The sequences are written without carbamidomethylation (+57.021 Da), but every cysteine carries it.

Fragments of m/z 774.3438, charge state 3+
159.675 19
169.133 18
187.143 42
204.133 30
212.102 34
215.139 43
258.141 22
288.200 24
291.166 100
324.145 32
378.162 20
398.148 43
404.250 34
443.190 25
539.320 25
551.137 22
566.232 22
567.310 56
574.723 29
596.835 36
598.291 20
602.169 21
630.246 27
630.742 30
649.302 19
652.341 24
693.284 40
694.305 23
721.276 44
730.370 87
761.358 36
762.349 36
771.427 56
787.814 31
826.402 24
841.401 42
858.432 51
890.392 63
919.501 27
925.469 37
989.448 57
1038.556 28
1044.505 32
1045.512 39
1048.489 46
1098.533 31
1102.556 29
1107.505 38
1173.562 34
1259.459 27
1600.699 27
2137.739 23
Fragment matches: 204.13 y2 +GK; 291.17 y3 +S; 404.25 y4 +I; 567.31 y5 +Y; 730.37 y6 +Y; 858.43 y7 +Q; 1044.51 y8 +W; 1173.56 y9 +E; 1600.70 y13; 398.15 b3 +EMH; 721.28 b5 +WH; 574.72 b9++; 841.40 y7-NH3; 1259.46 b10-H2O; 630.25 b10-H2O++; 630.74 b10-NH3++; 787.81 b12-NH3++; 693.28 a5; 258.14 int. ISG; 1045.51 y8 isotope
Proposed peptide: EMHWHPNTDEWQYYISGK
Confidence: almost certain
Mods: none
Calculated mass: 2320.0008 Da
Share of listed intensity explained: 45%
Bond coverage: 10 of 17
Protein: OxdC1 (BATR1942_09125, A0ABM5LXZ9)
Location: 277-294
Neutral mass: 2320.010 Da

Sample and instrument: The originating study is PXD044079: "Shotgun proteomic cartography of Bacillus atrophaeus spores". Organism(s): Bacillus atrophaeus ATCC 9372. Sample details: strain: ATCC 9372; material: spores; extract: SDS-PAGE single band, trypsin digest. Digestion enzyme: trypsin. The measurements were made on Q Exactive HF.